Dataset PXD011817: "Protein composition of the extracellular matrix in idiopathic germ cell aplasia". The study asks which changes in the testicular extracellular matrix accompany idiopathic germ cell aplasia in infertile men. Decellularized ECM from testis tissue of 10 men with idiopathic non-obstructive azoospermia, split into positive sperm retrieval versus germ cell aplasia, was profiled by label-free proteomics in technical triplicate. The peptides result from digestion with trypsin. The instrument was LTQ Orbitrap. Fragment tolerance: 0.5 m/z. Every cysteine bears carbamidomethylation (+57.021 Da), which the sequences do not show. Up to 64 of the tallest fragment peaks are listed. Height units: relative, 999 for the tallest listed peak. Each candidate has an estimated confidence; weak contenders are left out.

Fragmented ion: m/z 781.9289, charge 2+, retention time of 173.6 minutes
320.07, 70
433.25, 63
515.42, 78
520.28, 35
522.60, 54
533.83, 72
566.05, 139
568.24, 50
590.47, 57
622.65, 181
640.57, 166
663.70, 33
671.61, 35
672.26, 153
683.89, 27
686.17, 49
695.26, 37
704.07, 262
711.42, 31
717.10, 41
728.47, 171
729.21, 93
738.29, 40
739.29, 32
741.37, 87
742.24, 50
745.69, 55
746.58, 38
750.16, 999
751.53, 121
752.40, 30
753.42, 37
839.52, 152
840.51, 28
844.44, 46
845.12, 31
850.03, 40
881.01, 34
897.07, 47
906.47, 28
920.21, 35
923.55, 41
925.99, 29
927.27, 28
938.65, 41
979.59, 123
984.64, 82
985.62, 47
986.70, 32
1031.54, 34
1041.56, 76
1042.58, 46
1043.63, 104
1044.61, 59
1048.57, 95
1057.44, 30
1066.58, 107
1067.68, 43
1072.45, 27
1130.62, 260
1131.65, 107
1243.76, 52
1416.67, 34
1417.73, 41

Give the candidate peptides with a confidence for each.
  (carb)-IYISGM(ox)APRPSLAK 0.85

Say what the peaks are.
320.07 -> b2, 433.25 -> b3, 515.42 -> y5, 520.28 -> b4, 566.05 -> y11++, 622.65 -> y12++, 704.07 -> y13++, 751.53 -> y7-NH3, 752.40 -> y7-NH3 isotope, 839.52 -> y8, 840.51 -> y8 isotope, 1031.54 -> b9-NH3, 1043.63 -> y10, 1044.61 -> y10 isotope, 1048.57 -> b9, 1130.62 -> y11, 1131.65 -> y11 isotope, 1243.76 -> y12, 1416.67 -> b13